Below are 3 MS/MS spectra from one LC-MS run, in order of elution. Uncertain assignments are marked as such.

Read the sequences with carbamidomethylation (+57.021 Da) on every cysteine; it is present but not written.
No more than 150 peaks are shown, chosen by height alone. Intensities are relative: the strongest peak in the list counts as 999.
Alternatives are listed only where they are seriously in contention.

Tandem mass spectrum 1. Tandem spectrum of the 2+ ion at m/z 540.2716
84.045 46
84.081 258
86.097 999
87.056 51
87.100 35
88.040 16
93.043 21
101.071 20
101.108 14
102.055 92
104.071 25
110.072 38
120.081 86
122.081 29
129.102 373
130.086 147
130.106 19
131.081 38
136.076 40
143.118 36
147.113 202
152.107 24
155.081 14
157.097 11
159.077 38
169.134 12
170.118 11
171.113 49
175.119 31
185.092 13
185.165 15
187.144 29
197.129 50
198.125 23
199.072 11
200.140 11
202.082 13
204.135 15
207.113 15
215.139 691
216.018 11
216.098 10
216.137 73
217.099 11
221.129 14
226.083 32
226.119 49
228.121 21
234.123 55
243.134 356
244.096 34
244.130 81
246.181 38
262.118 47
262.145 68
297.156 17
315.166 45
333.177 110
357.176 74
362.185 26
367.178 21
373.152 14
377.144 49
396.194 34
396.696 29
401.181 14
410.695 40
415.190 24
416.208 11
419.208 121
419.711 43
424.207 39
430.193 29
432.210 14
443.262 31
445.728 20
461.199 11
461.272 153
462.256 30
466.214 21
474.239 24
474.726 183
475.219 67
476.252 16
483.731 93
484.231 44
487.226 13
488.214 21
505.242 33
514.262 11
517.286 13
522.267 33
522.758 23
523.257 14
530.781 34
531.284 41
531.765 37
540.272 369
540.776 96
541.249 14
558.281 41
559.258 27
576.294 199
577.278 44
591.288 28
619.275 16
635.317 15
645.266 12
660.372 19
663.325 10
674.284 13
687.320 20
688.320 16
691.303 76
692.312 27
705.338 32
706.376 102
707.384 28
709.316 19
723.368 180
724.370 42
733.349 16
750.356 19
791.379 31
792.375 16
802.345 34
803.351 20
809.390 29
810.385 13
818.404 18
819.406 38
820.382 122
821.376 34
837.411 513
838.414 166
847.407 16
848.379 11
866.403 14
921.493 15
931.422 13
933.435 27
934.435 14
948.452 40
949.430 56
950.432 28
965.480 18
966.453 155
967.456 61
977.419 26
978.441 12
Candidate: AKDDKEM(ox)VK (high, 85%)
Mods: oxidation on M7; Chemical formula: C44H78N12O17S; Theoretical neutral mass: 1078.5329 Da; Share of listed intensity explained: 20%; Bonds covered: 5 of 8; Protein match: Carboxyl-protease (ctp, D8DXM1); Neutral mass: 1078.529 Da
What each peak is: [(129.102, "y1-H2O"), (540.272, "parent 2+"), (84.081, "imm K-NH3"), (147.113, "y1"), (130.086, "y1-NH3"), (540.776, "parent 2+ M+1"), (102.055, "imm E"), (84.045, "imm E-H2O"), (315.166, "b3"), (246.181, "y2"), (531.765, "parent-NH3 2+"), (430.193, "b4"), (933.435, "b8"), (130.106, "y1-H2O M+1"), (297.156, "b3-H2O"), (88.040, "imm D"), (101.108, "imm K"), (934.435, "b8 M+1"), (200.140, "b2")]

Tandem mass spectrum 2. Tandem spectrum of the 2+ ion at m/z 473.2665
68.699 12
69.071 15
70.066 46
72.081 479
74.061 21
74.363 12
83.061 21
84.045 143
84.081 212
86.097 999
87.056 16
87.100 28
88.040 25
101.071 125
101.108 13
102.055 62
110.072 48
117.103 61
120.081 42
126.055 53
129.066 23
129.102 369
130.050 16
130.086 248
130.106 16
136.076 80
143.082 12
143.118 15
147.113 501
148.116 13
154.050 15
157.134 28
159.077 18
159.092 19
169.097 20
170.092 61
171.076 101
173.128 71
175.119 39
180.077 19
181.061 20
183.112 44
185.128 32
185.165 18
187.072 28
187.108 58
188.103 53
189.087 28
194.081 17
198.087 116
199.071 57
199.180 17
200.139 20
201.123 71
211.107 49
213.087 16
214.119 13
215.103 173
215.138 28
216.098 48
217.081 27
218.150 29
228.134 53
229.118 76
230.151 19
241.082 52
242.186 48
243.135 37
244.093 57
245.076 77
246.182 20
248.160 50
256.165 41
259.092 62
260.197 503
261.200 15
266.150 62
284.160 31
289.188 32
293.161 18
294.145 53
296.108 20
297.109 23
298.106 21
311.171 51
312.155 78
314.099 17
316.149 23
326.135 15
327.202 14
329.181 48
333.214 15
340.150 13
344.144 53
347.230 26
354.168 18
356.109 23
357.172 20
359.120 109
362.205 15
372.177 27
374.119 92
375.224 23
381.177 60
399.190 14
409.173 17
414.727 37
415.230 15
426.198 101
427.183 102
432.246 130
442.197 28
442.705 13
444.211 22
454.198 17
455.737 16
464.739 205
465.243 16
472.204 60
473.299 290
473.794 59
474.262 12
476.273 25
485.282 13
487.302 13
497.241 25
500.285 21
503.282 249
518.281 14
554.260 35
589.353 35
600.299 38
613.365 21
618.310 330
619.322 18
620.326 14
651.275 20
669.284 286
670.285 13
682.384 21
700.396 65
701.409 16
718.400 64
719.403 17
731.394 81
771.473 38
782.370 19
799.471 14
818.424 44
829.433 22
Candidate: VQELEVTK (high, 90%)
Mods: none; Chemical formula: C41H72N10O15; Theoretical neutral mass: 944.5179 Da; Share of listed intensity explained: 39%; Bonds covered: 6 of 7; Protein match: Uncharacterized protein (PBR_0691, D8DYF1); Neutral mass: 944.518 Da
What each peak is: [(86.097, "imm L/I"), (147.113, "y1"), (72.081, "imm V"), (129.102, "y1-H2O"), (130.086, "y1-NH3"), (84.081, "imm K-NH3"), (84.045, "imm E-H2O"), (101.071, "imm Q"), (700.396, "y6-H2O"), (718.400, "y6"), (102.055, "imm E"), (228.134, "b2"), (248.160, "y2"), (211.107, "b2-NH3"), (329.181, "a3"), (414.727, "y7-H2O 2+"), (589.353, "y5"), (87.100, "imm L/I M+1"), (372.177, "internal-ELE"), (347.230, "y3"), (476.273, "y4"), (829.433, "y7-NH3"), (74.061, "imm T"), (357.172, "b3"), (200.139, "a2"), (230.151, "y2-H2O"), (354.168, "internal-ELE-H2O"), (719.403, "y6 M+1"), (130.106, "y1-H2O M+1"), (415.230, "y7-H2O 2+ M+1"), (101.108, "imm K"), (148.116, "y1 M+1"), (340.150, "b3-NH3")]
Looks chimeric with: QSLDAGDIK, charge 2, m/z 473.75; its peaks: b2 216.098, y2 260.197, y3 375.224, y4 432.246, b4 444.211, y5 503.282, y6 618.310, y7 731.394, y8 818.424

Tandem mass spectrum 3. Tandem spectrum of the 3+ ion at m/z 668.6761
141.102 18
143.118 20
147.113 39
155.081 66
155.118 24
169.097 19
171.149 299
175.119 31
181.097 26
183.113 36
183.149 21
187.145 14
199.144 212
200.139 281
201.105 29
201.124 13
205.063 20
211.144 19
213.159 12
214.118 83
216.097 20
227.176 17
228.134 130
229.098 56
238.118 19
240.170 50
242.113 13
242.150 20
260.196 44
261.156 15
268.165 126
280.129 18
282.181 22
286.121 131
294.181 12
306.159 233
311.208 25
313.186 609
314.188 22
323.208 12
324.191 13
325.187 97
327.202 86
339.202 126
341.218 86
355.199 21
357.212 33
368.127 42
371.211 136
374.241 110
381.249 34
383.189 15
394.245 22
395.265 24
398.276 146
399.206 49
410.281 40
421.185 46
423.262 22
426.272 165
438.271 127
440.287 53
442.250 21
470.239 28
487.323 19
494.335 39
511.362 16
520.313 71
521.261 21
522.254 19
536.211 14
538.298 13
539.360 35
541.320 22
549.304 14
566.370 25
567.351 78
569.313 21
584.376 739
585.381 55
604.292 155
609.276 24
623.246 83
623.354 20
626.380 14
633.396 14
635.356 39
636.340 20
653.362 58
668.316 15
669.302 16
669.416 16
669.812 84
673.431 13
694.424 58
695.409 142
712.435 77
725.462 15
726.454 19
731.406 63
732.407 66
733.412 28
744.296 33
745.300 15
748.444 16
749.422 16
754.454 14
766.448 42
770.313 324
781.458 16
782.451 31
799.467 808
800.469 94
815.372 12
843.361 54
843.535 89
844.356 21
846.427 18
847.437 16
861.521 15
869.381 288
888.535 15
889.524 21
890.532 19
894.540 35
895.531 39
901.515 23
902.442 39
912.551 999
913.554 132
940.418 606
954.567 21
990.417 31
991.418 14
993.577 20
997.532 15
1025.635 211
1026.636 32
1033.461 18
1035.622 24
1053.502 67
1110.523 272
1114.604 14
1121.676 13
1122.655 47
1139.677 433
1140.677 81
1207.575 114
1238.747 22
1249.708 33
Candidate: unidentified
Neutral mass: 2003.006 Da
Part of the spectrum fits: VVNILSQPLNLK, charge 2, m/z 669.41; its peaks: y1 147.113, b2 199.144, y2 260.196, b3 313.186, y3 374.241, b4 426.272, y4 487.323, y5 584.376, y6 712.435, y7 799.467, y8 912.551, y9 1025.635, y10 1139.677, y11 1238.747

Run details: The sample was prepared from Segatella baroniae B14. Sample conditions: strain: B14; material: cells; medium: M2-B. Peptides were produced with trypsin as the protease. Mass spectrometer Q Exactive HF, fragmentation HCD.